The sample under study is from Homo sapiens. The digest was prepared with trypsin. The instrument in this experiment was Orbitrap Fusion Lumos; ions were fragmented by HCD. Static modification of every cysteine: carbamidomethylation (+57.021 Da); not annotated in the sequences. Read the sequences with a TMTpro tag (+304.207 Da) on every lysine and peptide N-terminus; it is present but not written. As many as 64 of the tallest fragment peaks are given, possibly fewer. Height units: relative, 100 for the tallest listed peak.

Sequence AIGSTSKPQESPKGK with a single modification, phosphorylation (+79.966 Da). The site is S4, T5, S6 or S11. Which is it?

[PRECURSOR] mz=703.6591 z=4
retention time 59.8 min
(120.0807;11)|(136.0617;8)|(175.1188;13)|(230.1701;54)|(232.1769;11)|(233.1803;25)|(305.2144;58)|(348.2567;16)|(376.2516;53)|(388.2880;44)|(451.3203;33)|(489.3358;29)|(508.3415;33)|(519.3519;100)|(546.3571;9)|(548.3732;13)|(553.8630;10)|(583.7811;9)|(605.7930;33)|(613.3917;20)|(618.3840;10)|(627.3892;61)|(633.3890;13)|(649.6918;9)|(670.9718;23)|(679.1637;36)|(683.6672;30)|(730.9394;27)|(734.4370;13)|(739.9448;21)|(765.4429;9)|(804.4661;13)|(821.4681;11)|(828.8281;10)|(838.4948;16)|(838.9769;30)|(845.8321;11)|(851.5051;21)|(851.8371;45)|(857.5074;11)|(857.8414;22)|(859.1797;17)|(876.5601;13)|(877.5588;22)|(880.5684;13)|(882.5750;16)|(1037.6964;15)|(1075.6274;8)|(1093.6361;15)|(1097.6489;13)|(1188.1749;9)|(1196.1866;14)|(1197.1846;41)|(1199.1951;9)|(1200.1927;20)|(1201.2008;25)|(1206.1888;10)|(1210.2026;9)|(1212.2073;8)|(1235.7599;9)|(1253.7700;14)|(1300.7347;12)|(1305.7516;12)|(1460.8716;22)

The modified residue is S11: AIGSTSKPQES(ph)PKGK. The signal assigned to b10(2+) at 804.4661 and b6 at 821.4681 is compatible with S11 and not with S6. For b5 at 734.4370, b10(2+) at 804.4661 and b6 at 821.4681, S11 gives a match and placement on T5 gives none. Placement on S11 fits b4 at 633.3890, b5 at 734.4370 and b10(2+) at 804.4661; placement on S4 does not.

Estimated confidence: 0.99
Labelled peaks: 451.32 y1; 508.34 y2; 1037.70 y4; 519.35 y4(2+); 376.25 b1; 489.34 b2; 546.36 b3; 633.39 b4; 734.44 b5; 821.47 b6; 1253.77 b7; 627.39 b7(2+); 739.94 b9(2+); 804.47 b10(2+); 553.86 y5-H3PO4(2+); 1235.76 b7-H2O; 618.38 b7-H2O(2+); 1460.87 b9-H2O; 730.94 b9-H2O(2+); 838.98 b11-H3PO4(2+); 348.26 a1; 679.16 prec-H3PO4(4+); 305.21 cleaved tag